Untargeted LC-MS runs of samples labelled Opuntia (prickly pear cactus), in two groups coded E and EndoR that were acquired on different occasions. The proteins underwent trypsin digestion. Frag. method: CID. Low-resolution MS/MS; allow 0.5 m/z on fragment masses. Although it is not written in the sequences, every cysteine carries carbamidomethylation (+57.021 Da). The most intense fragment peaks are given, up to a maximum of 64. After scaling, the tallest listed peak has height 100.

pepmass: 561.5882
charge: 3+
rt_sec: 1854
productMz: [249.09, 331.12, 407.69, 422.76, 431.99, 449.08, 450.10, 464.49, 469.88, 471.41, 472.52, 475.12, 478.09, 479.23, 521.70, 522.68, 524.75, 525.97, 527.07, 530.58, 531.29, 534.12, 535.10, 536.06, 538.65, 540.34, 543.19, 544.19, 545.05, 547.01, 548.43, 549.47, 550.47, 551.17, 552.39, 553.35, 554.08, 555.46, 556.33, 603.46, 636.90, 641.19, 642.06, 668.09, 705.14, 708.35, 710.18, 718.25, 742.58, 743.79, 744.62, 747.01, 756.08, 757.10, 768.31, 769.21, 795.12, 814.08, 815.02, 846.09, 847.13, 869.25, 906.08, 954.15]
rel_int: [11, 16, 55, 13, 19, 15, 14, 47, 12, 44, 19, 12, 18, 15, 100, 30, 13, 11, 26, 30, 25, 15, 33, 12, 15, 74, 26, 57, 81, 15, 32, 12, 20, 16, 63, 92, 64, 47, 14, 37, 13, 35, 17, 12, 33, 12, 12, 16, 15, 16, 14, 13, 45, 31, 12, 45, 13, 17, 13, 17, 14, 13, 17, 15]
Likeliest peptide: M[+15.9949]HRDEEIDYFPSK, 99%
Modified residues: oxidation on M1
Formula: C73H107N19O25S
Monoisotopic mass: 1681.7406 Da
Mass error: +1.3 ppm
Backbone bonds with an ion: 7 of 12
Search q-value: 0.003
Observed mass: 1681.743 Da
Order not fixed by the main ion series: H2-E6, P11-S12
Fragment matches: 331.12 = y3; 407.69 = b6++; 464.49 = b7++; 521.70 = b8++; 603.46 = b9++; 641.19 = y5; 642.06 = y5 iso1; 768.31 = y12++; 769.21 = b12++; 869.25 = y7